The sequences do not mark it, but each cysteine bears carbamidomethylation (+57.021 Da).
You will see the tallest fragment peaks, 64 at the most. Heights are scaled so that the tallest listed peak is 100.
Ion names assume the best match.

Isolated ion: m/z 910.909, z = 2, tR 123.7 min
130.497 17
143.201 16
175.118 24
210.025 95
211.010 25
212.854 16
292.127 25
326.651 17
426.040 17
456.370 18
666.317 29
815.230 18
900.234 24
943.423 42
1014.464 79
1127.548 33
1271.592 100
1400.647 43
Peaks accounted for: y1 +R (175.118), y5 (666.317), y7 +NY (943.423), y8 +A (1014.464), y9 +L (1127.548), y11 +GS (1271.592), y12 +E (1400.647), a3 (292.127)
Putative peptide: DGFTEGSLANYEAQYR - 90%
Chemical formula: C79H113N21O29
Calculated mass: 1819.8013 Da
Matched intensity: 59%
Bonds covered: 7 of 15
Measured neutral mass: 1819.803 Da
Residues the ladder does not order: D1-T4, G6-S7, N10-Y11, E12-Y15

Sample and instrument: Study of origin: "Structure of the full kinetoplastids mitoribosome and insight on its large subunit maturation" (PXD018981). The study's record names Leishmania tarentolae and Trypanosoma cruzi cruzi. The sample was digested using trypsin. Acquisition instrument: Q Exactive.